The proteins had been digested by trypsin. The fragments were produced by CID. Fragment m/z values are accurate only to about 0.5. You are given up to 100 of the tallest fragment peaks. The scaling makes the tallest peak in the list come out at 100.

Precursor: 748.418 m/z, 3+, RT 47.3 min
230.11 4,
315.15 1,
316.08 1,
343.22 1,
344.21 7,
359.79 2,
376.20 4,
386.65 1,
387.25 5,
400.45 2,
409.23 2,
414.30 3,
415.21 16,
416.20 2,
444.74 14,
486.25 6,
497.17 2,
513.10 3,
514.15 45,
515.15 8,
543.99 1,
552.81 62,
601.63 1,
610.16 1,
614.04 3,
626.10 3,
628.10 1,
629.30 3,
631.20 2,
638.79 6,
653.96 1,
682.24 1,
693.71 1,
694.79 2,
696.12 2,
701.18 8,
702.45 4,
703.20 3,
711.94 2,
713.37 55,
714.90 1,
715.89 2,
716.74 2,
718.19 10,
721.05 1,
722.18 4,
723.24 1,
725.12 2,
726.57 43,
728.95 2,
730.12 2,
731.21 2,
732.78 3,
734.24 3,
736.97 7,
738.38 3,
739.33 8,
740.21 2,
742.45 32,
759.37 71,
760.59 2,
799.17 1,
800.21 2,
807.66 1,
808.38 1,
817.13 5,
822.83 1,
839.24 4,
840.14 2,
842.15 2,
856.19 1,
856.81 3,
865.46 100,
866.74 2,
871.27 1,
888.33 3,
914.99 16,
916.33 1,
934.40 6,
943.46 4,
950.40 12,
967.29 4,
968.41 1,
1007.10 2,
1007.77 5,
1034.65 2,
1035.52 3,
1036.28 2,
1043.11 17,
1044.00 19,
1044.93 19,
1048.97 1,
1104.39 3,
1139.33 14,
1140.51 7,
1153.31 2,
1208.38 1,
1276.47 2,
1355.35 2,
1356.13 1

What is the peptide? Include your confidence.
[TMT6plex]-NAVPDIQGDSEAVSVRK[TMT6plex], 0.99

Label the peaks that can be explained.
y1 +K[TMT6plex]	376.20
y4 +SVR	718.19
y6 +AV	888.33
y6(2+)	444.74
y8 +SE	1104.39
y8(2+)	552.81
y10(2+) +GD	638.79
y12(2+) +IQ	759.37
y13(2+) +D	817.13
y14(2+) +P	865.46
y15(2+) +V	914.99
b1 +[TMT6plex]-N	344.21
b2 +A	415.21
b3 +V	514.15
b5 +PD	726.57
b6 +I	839.24
b7 +Q	967.29
b9 +GD	1139.33
b12(2+) +SEA	713.37
b16(2+)	934.40
a2	387.25
a3	486.25
y16(2+) or b7-NH3	950.40
parent-H2O(3+)	742.45
b2 M+1	416.20
b3 M+1	515.15
b6 M+1	840.14
b7 M+1	968.41
b9 M+1	1140.51

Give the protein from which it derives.
cAMP-dependent protein kinase inhibitor gamma (Pkig, O70139), residues 21 to 37.

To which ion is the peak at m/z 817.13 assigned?
The ion y13(2+) accounts for m/z 817.13: the last 13 residues (DIQGDSEAVSVRK), charge 2+.